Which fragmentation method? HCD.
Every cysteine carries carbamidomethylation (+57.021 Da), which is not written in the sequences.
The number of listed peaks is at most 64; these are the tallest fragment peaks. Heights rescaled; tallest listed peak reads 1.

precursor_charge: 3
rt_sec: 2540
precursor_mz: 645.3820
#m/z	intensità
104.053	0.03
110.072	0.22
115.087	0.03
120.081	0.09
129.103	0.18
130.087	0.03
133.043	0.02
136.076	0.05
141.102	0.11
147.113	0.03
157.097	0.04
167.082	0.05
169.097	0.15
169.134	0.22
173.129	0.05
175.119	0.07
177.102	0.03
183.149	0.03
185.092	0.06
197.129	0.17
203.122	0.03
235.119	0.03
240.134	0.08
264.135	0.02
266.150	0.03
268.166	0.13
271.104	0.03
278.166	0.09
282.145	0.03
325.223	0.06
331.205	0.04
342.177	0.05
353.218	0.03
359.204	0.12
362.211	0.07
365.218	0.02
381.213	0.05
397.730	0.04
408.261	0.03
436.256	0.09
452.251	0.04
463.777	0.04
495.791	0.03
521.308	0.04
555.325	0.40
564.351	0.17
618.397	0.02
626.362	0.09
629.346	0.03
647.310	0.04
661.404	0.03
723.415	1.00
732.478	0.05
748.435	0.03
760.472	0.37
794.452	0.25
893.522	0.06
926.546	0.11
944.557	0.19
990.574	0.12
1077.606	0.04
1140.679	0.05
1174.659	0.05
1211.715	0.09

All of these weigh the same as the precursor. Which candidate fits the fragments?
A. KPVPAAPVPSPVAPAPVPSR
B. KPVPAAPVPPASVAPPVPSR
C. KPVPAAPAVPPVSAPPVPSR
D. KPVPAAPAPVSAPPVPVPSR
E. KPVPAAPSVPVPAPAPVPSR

A

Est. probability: 99%
Assignments: PA-CO internal 141.102, PS-CO internal 157.097, PS-H2O internal 167.082, PA internal 169.097, PV-CO internal 169.134, y1 175.119, PS internal 185.092, PV internal 197.129, PAA internal 240.134, PSP-H2O internal 264.135, PAP internal 266.150, VPA internal 268.166, y5²⁺ 278.166, PSP internal 282.145, b3 325.223, b7²⁺ 331.205, y3-NH3 342.177, y3 359.204, y7²⁺ 362.211, PVPA internal 365.218, PVPS internal 381.213, y8²⁺ 397.730, PVPAA internal 436.256, PSPVA internal 452.251, b10-H2O²⁺ 463.777, y10²⁺ 495.791, b11²⁺ 521.308, y5 555.325, b6 564.351, y6 626.362, b7 661.404, y7 723.415, a8 732.478, b8 760.472, y8 794.452, y9 893.522, b10-H2O 926.546, b10 944.557, y10 990.574, y11 1077.606, b12 1140.679, y12 1174.659, b13 1211.715